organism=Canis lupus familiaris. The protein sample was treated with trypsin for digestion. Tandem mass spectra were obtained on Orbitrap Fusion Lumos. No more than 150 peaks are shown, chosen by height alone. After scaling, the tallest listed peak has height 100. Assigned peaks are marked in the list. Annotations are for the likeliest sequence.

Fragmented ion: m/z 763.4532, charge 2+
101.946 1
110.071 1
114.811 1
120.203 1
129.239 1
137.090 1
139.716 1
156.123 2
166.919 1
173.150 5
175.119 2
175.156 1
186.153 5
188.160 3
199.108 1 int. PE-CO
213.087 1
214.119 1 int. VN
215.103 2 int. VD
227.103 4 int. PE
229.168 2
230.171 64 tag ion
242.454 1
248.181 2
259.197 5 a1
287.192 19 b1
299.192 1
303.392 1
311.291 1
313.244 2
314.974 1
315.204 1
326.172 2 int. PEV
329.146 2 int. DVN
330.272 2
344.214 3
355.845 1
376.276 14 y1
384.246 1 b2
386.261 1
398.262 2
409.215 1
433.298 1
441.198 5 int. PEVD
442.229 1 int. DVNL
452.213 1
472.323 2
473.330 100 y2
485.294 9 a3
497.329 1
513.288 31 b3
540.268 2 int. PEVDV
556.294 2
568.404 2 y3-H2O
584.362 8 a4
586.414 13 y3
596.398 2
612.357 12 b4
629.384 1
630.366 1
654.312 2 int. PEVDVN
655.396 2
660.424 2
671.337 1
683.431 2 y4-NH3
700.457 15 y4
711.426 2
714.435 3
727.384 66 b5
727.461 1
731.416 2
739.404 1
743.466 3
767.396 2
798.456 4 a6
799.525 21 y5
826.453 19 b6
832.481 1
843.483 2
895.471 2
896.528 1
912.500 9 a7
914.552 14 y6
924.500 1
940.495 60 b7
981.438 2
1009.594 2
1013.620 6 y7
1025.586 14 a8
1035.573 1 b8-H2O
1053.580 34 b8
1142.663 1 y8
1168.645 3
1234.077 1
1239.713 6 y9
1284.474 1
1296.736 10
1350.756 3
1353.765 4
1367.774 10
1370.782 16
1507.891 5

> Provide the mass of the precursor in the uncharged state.
Take the m/z, subtract 1.00728, multiply what remains by 2, and you get 1524.892 Da.

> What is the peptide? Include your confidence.
- [+229.1629]-GPEVDVNLPK[+229.1629] | 99%